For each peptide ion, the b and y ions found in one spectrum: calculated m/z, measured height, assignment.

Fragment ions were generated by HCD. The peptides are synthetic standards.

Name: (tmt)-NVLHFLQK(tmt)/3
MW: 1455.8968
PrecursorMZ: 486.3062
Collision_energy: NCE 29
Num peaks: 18
252.671 2 y2++
309.213 2 y3++
344.213 2 b1+
347.216 100 b4++
376.276 20 y1+
382.747 3 y4++
420.750 44 b5++
443.282 15 b2+
451.276 8 y5++
477.292 15 b6++
504.334 53 y2+
541.321 5 b7++
556.366 57 b3+
617.418 43 y3+
693.424 17 b4+
764.487 19 y4+
840.493 1 b5+
901.546 1 y5+

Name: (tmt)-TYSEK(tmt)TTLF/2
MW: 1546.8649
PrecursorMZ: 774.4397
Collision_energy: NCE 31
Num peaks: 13
331.218 14 b1+
494.281 10 b2+
534.310 14 b5++
581.313 5 b3+
584.834 23 b6++
635.358 83 b7++
691.900 100 b8++
710.356 14 b4+
838.524 14 y5+
967.566 7 y6+
1054.598 17 y7+
1168.661 2 b6+
1217.661 27 y8+

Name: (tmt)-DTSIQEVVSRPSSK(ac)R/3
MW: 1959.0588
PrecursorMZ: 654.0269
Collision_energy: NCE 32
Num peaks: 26
175.119 45 y1+
308.674 5 y5++
345.197 23 b1+
386.725 4 y6++
430.241 2 y7++
432.257 2 y3+
446.245 9 b2+
479.775 4 y8++
519.289 3 y4+
529.309 53 y9++
533.277 38 b3+
593.831 3 y10++
616.341 70 y5+
646.361 53 b4+
657.860 6 y11++
672.870 29 b10++
714.402 4 y12++
757.918 7 y13++
764.912 2 b12++
774.419 25 b5+
808.442 25 y14++
859.474 3 y7+
893.481 17 b14++
903.462 100 b6+
1002.531 9 b7+
1101.599 3 b8+